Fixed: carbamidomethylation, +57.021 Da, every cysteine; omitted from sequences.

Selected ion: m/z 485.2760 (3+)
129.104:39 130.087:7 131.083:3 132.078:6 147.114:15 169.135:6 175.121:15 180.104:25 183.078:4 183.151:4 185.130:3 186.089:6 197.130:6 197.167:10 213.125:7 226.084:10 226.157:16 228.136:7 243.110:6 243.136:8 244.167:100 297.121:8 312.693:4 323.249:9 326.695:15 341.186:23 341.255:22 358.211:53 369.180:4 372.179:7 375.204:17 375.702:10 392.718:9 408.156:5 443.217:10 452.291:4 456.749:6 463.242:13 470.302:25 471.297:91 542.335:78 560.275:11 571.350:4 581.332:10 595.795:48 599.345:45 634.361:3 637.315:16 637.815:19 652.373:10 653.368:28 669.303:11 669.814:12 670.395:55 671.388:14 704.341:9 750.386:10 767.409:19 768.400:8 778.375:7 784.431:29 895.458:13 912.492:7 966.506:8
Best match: KVLEEANQAINPK
ID confidence: 99%
Next best: n/a
Formula: C63H108N18O21; Monoisotopic mass: 1452.7936 Da; Error: +8.6 ppm; Matched intensity: 69%; Organism: Homo sapiens; Observed mass: 1452.806 Da; Order taken from the database: K1-L3, A6-N7
Assigned peaks: 129.10 is y1-H2O | 130.09 is y1-NH3 | 147.11 is y1 | 185.13 is AI internal | 186.09 is AN internal | 226.16 is y2-H2O | 228.14 is IN internal | 243.11 is NQ internal | 243.14 is LE internal | 244.17 is y2 | 323.25 is b3-H2O | 341.19 is y3-NH3 | 341.26 is b3 | 358.21 is y3 | 372.18 is LEE internal | 392.72 is b7²⁺ | 443.22 is LEEA internal | 452.29 is b4-H2O | 456.75 is b8²⁺ | 470.30 is b4 | 471.30 is y4 | 542.34 is y5 | 571.35 is a5 | 581.33 is b5-H2O | 599.35 is b5 | 652.37 is b6-H2O | 653.37 is y6-NH3 | 670.40 is y6 | 767.41 is b7-NH3 | 784.43 is b7 | 895.46 is b8-NH3 | 912.49 is b8 | 966.51 is b9-NH3

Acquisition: Origin (species): Homo sapiens. Method used for fragmentation: HCD.